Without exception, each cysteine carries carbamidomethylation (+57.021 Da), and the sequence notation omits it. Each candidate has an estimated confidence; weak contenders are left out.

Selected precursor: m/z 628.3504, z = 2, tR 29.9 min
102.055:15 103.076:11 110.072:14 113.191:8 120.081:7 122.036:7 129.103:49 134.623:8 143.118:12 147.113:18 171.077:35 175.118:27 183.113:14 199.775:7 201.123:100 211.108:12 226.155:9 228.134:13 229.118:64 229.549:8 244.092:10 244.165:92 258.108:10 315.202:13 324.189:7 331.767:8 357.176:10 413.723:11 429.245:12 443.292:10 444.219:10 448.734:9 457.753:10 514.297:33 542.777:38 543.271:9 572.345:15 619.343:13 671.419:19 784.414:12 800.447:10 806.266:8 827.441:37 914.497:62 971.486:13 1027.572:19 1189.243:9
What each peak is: [(147.11, "y1 +K"), (244.17, "y2 +P"), (315.20, "y3 +A"), (443.29, "y4 +K"), (572.35, "y5 +E"), (671.42, "y6 +V"), (800.45, "y7 +E"), (914.50, "y8 +N"), (457.75, "y8(2+)"), (1027.57, "y9 +I"), (514.30, "y9(2+)"), (229.12, "b2 +EV"), (129.10, "y1-H2O"), (226.16, "y2-H2O"), (211.11, "b2-H2O"), (324.19, "b3-H2O"), (102.06, "a1"), (201.12, "a2"), (619.34, "precursor-H2O(2+)"), (228.13, "int IN"), (244.09, "int NE"), (357.18, "int INE")]
Sequence: EVINEVEKAPK
Certainty: 0.99
Other contenders: none close
Mods: none | Elemental formula: C55H94N14O19 | Calculated monoisotopic mass: 1254.6820 Da | Precursor mass error: +3.4 ppm | Share of listed intensity explained: 64% | Bonds covered: 9 of 10 | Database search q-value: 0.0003 | Protein: STE20-like serine/threonine-protein kinase (SLK, Q9H2G2) | Residues: 928-938 | Protein's organism: Homo sapiens | Observed mass: 1254.686 Da | Stretches of unproven order: E1-V2

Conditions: Sample organism: Homo sapiens. Sample details: run type: fraction series; material: kidney cortex biopsy, pooled; fraction: gel slice 05. Digested with trypsin. MS/MS acquired on Q Exactive HF.